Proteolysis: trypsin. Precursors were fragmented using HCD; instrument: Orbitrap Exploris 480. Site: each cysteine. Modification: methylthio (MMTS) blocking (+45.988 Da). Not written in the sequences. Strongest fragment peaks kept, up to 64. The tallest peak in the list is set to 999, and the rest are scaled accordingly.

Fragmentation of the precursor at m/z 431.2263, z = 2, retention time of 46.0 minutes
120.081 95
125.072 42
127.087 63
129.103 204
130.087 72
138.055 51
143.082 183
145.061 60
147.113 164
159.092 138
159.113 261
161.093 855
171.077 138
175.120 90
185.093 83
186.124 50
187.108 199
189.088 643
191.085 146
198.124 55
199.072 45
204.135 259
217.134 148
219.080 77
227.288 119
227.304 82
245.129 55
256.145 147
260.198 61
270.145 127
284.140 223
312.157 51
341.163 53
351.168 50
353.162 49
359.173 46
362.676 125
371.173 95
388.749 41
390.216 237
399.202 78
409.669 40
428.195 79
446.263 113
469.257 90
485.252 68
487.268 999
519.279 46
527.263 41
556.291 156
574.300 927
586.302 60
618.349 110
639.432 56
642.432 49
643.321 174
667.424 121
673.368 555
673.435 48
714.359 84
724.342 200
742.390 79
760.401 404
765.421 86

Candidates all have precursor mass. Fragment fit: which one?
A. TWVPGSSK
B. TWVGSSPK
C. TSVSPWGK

Option: C; peptide: TSVSPWGK. b and y ions that find a matching peak: 2 for A, 2 for B and 8 for C.

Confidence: 99%
Explained peaks: 129.103 y1-18, 130.087 y1-17, 147.113 y1, 159.092 immonium W, 161.093 a2, 171.077 b2-18, 185.093 int. SP, 186.124 y2-18, 187.108 y2-17, 189.088 b2, 204.135 y2, 256.145 int. PW-28, 270.145 b3-18, 284.140 int. PW, 341.163 int. PWG, 353.162 int. SPW-18, 371.173 int. SPW, 390.216 y3, 428.195 int. SPWG, 469.257 y4-18, 487.268 y4, 556.291 y5-18, 574.300 y5, 673.368 y6, 742.390 y7-18, 760.401 y7